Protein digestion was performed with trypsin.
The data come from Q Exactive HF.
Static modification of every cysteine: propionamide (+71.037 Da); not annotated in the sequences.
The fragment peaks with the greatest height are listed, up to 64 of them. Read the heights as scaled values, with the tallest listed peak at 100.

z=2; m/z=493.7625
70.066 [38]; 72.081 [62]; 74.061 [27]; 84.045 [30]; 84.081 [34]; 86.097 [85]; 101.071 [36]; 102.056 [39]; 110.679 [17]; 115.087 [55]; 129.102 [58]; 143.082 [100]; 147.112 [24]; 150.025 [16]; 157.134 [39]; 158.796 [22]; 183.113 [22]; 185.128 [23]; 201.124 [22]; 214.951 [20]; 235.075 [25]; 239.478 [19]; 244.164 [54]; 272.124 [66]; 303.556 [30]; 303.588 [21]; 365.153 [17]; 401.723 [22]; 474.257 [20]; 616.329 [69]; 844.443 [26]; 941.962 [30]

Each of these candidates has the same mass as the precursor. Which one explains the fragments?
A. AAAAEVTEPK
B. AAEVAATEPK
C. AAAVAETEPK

Option B: AAEVAATEPK.

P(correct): 99%
Interpreted peaks: 70.066 -> imm(P), 72.081 -> imm(V), 74.061 -> imm(T), 84.045 -> imm(E-H2O), 84.081 -> imm(K-NH3), 102.056 -> imm(E), 115.087 -> a2, 129.102 -> y1-H2O, 143.082 -> b2, 147.112 -> y1, 244.164 -> y2, 272.124 -> b3, 474.257 -> y4, 616.329 -> y6, 844.443 -> y8